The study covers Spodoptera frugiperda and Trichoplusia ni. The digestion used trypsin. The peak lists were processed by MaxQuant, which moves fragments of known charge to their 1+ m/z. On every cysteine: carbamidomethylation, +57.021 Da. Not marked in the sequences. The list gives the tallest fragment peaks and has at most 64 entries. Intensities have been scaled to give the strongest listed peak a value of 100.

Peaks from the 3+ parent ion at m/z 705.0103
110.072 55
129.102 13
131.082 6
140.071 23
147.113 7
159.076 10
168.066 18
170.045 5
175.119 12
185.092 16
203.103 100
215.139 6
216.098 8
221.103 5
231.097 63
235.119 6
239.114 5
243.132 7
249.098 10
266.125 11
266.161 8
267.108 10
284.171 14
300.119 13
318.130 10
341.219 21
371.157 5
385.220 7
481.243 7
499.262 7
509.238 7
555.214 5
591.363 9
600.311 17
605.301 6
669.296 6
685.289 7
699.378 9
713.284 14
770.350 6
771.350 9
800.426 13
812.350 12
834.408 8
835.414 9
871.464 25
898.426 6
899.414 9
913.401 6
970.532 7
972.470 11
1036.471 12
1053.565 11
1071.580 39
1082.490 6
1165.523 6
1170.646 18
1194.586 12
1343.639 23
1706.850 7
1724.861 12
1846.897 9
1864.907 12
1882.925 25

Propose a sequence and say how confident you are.
TESASSDQHVTVATVTNTHK
Estimated probability: 99%
Close rivals: none

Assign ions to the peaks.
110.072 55 imm. H
129.102 13 y1-H2O
131.082 6 internal SA-CO
140.071 23 ?
147.113 7 y1
159.076 10 internal SA
168.066 18 ?
170.045 5 ?
175.119 12 ?
185.092 16 ?
203.103 100 a2
215.139 6 ?
216.098 8 internal TN
221.103 5 internal TH-H2O
231.097 63 b2
235.119 6 ?
239.114 5 internal TH
243.132 7 ?
249.098 10 ?
266.125 11 internal QH
266.161 8 y2-H2O
267.108 10 ?
284.171 14 y2
300.119 13 b3-H2O
318.130 10 b3
341.219 21 ?
371.157 5 b4-H2O
385.220 7 y3
481.243 7 ?
499.262 7 y4
509.238 7 ?
555.214 5 ?
591.363 9 ?
600.311 17 y5
605.301 6 ?
669.296 6 ?
685.289 7 ?
699.378 9 y6
713.284 14 ?
770.350 6 ?
771.350 9 ?
800.426 13 y7
812.350 12 ?
834.408 8 ?
835.414 9 ?
871.464 25 y8
898.426 6 ?
899.414 9 ?
913.401 6 ?
970.532 7 y9
972.470 11 ?
1036.471 12 ?
1053.565 11 y10-H2O
1071.580 39 y10
1082.490 6 ?
1165.523 6 ?
1170.646 18 y11
1194.586 12 ?
1343.639 23 ?
1706.850 7 y16-H2O
1724.861 12 y16
1846.897 9 ?
1864.907 12 y18-H2O
1882.925 25 y18

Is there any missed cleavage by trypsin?
No missed cleavages.

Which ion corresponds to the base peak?
Assignment for m/z 203.103: a2, i.e. the first 2 residues (TE), charge 1+, minus CO.